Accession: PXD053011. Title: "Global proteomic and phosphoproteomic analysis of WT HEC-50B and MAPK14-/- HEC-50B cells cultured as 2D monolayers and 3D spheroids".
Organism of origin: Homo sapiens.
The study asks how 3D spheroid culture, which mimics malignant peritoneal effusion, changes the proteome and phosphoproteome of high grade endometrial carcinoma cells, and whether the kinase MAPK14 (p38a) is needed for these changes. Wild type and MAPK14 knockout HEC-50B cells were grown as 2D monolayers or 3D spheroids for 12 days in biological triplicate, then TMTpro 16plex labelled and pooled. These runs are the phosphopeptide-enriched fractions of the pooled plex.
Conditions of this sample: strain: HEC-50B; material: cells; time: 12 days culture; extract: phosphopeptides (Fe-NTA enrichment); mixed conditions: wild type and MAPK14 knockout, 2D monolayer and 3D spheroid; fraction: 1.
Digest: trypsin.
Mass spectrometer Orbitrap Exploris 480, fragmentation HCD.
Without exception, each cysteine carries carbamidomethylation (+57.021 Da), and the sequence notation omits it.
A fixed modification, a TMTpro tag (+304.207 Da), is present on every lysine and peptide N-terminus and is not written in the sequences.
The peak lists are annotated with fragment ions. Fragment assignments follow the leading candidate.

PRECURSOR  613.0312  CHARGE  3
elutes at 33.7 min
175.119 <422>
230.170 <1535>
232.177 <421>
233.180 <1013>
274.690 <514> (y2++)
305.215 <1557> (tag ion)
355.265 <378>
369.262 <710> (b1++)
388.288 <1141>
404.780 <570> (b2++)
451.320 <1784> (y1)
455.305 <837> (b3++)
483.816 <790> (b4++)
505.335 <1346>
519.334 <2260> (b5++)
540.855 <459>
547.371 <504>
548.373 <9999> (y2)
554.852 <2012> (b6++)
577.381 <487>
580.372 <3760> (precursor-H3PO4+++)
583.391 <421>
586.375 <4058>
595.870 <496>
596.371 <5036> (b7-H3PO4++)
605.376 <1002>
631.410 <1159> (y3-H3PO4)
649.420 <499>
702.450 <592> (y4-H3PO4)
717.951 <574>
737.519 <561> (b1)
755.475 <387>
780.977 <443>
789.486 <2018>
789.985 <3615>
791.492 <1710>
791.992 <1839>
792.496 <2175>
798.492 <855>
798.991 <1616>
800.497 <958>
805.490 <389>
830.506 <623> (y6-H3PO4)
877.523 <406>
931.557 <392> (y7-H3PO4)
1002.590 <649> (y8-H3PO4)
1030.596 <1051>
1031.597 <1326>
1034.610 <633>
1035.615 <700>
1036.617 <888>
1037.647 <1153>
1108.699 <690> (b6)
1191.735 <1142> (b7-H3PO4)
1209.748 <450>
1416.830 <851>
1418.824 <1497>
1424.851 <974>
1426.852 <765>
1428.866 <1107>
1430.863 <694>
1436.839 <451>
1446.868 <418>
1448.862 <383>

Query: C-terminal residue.
K, lysine.

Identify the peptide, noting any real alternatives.
KATGAAT[Phospho]PK, 99%

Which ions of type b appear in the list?
b1, b2, b3, b4, b5 and b6.